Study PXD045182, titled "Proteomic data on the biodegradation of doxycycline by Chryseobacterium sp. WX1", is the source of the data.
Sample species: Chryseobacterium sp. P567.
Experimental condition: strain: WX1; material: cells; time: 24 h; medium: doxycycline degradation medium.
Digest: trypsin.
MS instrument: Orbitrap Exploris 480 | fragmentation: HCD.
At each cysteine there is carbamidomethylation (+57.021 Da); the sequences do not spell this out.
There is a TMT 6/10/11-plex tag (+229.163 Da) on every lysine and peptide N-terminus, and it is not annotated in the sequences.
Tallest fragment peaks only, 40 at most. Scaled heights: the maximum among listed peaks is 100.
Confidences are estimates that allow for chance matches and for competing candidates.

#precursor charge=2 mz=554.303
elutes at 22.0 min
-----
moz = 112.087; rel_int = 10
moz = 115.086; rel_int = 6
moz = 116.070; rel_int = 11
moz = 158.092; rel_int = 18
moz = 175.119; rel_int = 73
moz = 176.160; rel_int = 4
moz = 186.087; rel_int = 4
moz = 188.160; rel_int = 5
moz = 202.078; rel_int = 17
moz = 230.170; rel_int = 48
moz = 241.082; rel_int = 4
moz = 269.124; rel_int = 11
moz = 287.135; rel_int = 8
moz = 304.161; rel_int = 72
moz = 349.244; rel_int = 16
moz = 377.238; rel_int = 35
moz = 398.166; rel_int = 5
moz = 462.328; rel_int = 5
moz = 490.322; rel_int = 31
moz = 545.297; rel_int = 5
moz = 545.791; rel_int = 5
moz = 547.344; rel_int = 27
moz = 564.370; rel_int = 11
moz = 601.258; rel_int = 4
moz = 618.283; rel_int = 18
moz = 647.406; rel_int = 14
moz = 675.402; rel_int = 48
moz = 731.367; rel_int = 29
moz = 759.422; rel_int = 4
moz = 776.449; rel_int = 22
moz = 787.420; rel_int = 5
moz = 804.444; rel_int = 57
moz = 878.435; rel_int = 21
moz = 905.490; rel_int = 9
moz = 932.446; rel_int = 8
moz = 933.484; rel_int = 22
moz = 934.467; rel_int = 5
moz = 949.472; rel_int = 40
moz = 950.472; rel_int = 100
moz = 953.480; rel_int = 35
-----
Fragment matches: {"175.119": "y1", "304.161": "y2", "804.444": "b5", "230.170": "intact tag", "675.402": "b4", "377.238": "b1", "490.322": "b2", "731.367": "y6", "547.344": "b3", "776.449": "a5", "933.484": "b6", "158.092": "y1-NH3", "618.283": "y5", "349.244": "a1", "647.406": "a4", "112.087": "imm R-NH3", "905.490": "a6", "287.135": "y2-NH3", "545.297": "precursor-H2O++", "462.328": "a2", "787.420": "b5-NH3", "545.791": "precursor-NH3++", "601.258": "y5-NH3", "186.087": "internal GQ"}
Candidate: FLGQEER
Estimated probability: 99%
Other contenders: none close
Modifications: only the fixed ones; Chemical formula: C46[13C]4H79N12[15N]O15; Explained intensity: 67%; Cleavages seen: 6 of 6; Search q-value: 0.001; Observed mass: 1106.591 Da; Order not fixed by the main ion series: none